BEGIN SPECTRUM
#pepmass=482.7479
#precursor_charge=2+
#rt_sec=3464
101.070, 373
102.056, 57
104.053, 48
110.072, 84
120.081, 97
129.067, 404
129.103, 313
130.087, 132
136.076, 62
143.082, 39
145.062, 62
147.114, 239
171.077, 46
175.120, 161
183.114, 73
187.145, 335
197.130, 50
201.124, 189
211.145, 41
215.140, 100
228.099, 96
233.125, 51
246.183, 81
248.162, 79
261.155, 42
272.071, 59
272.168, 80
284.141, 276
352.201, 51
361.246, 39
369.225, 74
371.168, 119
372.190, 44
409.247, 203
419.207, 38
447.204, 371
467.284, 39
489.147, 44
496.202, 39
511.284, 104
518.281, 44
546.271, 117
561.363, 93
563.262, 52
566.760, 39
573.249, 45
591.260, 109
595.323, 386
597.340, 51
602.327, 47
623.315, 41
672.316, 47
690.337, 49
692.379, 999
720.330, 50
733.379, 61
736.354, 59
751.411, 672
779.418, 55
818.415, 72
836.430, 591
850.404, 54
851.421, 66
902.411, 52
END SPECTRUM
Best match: GAGSPWYVK 0.99
Modifications: none
Molecular formula: C46H65N11O12
Mass error: -0.2 ppm
Order not shown by the fragments: G1-A2
Fragment ions: a2 at 101.070 | b2 at 129.067 | y1-H2O at 129.103 | y1-NH3 at 130.087 | immonium Y at 136.076 | int. GS at 145.062 | y1 at 147.114 | y2 at 246.183 | int. PW at 284.141 | y3 at 409.247 | int. PWY at 447.204 | int. PWYV at 546.271 | y4 at 595.323 | y5 at 692.379 | y6 at 779.418 | y7-H2O at 818.415 | y7 at 836.430

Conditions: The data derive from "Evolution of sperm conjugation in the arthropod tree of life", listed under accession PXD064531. Sample conditions: organism: Cuerna striata; material: spermatostyles (pooled from several males); extract: SDS-PAGE gel slice, in-gel tryptic digest; fraction: gel slice 3. The protease used was trypsin. Acquisition was done on Orbitrap Fusion Lumos.